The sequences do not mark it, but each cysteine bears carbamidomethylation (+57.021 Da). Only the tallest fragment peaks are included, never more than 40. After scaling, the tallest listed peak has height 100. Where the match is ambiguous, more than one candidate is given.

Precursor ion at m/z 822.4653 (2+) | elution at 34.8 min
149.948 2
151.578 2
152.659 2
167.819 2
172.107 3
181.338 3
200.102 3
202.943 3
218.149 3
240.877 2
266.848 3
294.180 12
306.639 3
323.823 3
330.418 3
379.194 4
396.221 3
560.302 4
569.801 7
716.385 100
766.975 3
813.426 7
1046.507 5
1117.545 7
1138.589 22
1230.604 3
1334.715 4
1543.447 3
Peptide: VLPPVPQNGSQAALPR
ID confidence: low
Neutral mass: 1642.916 Da
Labelled peaks: 1138.59 y11; 569.80 y11 2+; 1334.72 y13; 716.39 y14 2+; 172.11 QA-CO internal; 200.10 QA internal; 294.18 PPV internal

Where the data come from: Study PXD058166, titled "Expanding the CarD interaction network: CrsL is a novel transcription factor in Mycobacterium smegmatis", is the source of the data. The sample was sourced from Mycolicibacterium smegmatis. Sample details: material: cells; genotype: wild type (untagged); time: stationary phase (24 h); medium: Middlebrook 7H9 with 0.2% glycerol and 0.05% Tween 80; extract: anti-FLAG immunoprecipitation eluate. The protein sample was treated with trypsin for digestion. The spectra come from Orbitrap Fusion Lumos, and fragmentation was by HCD.